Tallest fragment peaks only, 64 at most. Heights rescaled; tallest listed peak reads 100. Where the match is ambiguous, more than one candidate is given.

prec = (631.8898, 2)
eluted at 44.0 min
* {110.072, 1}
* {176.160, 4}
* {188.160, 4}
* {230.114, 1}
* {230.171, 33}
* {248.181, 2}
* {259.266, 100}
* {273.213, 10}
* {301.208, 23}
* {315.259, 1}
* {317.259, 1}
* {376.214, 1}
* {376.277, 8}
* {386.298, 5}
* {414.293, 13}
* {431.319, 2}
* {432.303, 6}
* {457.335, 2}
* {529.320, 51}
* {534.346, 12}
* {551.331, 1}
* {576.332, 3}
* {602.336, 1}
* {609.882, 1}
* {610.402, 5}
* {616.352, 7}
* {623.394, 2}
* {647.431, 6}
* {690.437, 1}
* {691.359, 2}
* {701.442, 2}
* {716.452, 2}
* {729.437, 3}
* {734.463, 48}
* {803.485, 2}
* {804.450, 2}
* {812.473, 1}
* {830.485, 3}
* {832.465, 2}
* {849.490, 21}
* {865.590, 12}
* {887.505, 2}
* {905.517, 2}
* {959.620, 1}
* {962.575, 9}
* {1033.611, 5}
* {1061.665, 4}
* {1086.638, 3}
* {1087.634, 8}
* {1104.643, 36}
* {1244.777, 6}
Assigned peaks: 230.171 (whole tag); 273.213 (a1+); 301.208 (b1+); 376.277 (y1+); 386.298 (a2+); 414.293 (b2+); 529.320 (b3+); 534.346 (y3+); 616.352 (b4+); 647.431 (y4+); 701.442 (a5+); 716.452 (y5-H2O+); 729.437 (b5+); 734.463 (y5+); 812.473 (b6-H2O+); 830.485 (b6+); 832.465 (y6-NH3+); 849.490 (y6+); 887.505 (b7+); 962.575 (y7+)
Hits:
1) [+229.1629]-ALN[+0.9840]SLTGK[+229.1629]	99%
Mods: a TMT 6/10/11-plex tag on the N-terminus, deamidation on N3 and a TMT 6/10/11-plex tag on K8
Elemental formula: C50[13C]8H101N11[15N]2O17
Mass error: +0.2 ppm
Share of listed intensity explained: 54%
Bond coverage: 7 of 7
Protein match: Small ribosomal subunit protein uS3 (rpsC, P21465)
Residues: 89-96
Stretches of unproven order: none

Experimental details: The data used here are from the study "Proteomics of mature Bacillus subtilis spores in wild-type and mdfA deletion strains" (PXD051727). The sample was prepared from Bacillus subtilis PY79. Peptides were produced with trypsin as the protease. What were the spectra measured on? Orbitrap Fusion.